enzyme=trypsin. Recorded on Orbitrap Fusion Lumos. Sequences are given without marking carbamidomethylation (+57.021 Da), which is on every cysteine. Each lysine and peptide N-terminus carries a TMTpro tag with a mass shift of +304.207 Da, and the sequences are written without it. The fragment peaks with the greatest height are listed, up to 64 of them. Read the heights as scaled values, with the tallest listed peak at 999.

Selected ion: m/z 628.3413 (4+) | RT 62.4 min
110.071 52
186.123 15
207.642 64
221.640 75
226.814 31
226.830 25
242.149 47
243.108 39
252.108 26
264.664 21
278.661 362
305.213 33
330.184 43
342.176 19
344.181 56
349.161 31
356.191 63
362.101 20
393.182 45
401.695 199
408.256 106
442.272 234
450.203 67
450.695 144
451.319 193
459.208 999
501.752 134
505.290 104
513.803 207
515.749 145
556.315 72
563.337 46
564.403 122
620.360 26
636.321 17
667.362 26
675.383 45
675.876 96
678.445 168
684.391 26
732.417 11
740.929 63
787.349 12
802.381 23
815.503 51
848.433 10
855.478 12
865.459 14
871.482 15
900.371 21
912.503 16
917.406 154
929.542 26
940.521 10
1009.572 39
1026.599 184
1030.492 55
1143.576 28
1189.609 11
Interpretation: HNMDDILQNVPNHNIK [0.99]
Calculated mass: 2509.3357 Da
Intensity explained: 90%
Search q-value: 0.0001
Order taken from the database: none
Ions assigned: {"451.319": "y1", "564.403": "y2", "678.445": "y3", "815.503": "y4", "408.256": "y4^2", "929.542": "y5", "1026.599": "y6", "513.803": "y6^2", "563.337": "y7^2", "620.360": "y8^2", "684.391": "y9^2", "740.929": "y10^2", "912.503": "y13^2", "442.272": "b1", "221.640": "b1^2", "556.315": "b2", "278.661": "b2^2", "344.181": "b3^2", "802.381": "b4", "401.695": "b4^2", "917.406": "b5", "459.208": "b5^2", "1030.492": "b6", "515.749": "b6^2", "1143.576": "b7", "636.321": "b8^2", "1009.572": "y6-NH3", "505.290": "y6-NH3^2", "675.876": "y9-NH3^2", "732.417": "y10-NH3^2", "393.182": "b4-NH3^2", "450.203": "b5-H2O^2", "450.695": "b5-NH3^2", "242.149": "internal-LQ", "243.108": "internal-QN", "252.108": "internal-NH", "342.176": "internal-QNV", "349.161": "internal-PNH", "356.191": "internal-LQN", "362.101": "internal-MDD", "110.071": "H immonium", "305.213": "tag ion"}